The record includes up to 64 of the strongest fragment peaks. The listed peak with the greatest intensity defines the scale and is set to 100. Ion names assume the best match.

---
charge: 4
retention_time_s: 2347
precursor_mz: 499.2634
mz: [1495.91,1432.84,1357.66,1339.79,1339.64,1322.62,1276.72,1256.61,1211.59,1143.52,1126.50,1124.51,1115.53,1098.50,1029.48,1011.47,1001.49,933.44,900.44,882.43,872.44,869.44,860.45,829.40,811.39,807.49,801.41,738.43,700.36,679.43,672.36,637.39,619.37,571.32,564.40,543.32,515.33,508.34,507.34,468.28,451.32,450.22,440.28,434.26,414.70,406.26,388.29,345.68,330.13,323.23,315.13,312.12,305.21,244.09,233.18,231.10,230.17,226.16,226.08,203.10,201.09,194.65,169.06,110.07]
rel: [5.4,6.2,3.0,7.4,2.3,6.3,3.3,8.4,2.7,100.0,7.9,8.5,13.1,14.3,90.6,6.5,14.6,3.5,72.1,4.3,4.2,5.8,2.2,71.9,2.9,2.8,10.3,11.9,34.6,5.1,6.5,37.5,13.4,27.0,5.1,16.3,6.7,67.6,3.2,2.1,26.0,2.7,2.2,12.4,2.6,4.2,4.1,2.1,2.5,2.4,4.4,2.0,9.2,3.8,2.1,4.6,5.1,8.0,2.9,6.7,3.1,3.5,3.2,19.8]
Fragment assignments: y1 451.32; y1++ 226.16; y2 508.34; y3 637.39; y4 738.43; b1 434.26; b2 571.32; b3 700.36; b4 829.40; b5 900.44; b6 1029.48; b7 1143.52; b8 1256.61; b9 1357.66; y3-H2O 619.37; b4-H2O 811.39; b5-H2O 882.43; b6-H2O 1011.47; b7-NH3 1126.50; b9-H2O 1339.64; a1 406.26; a2 543.32; a3 672.36; a4 801.41; a5 872.44; a6 1001.49; a7 1115.53; EA internal 201.09; TE-CO internal 203.10; EN-H2O internal 226.08; TE internal 231.10; EN internal 244.09; EEA-H2O internal 312.12; AEN internal 315.13; EEA internal 330.13; Imm-H 110.07; cleaved tag 305.21
Assignment: (+304.21)-EHEEAENITEGK(+304.21) 99%
Modified residues: a TMTpro tag on the N-terminus and a TMTpro tag on K12; Calculated mass: 1993.0249 Da; Mass error: -0.2 ppm; Intensity explained: 86%; Bond coverage: 11 of 11; Measured neutral mass: 1993.024 Da

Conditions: Biological source: Rattus norvegicus. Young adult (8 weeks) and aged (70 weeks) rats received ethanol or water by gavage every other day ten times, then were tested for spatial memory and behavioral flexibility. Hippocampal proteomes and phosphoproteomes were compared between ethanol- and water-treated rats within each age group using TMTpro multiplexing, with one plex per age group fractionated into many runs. Digestion protease: trypsin. Acquisition was done on Q Exactive HF.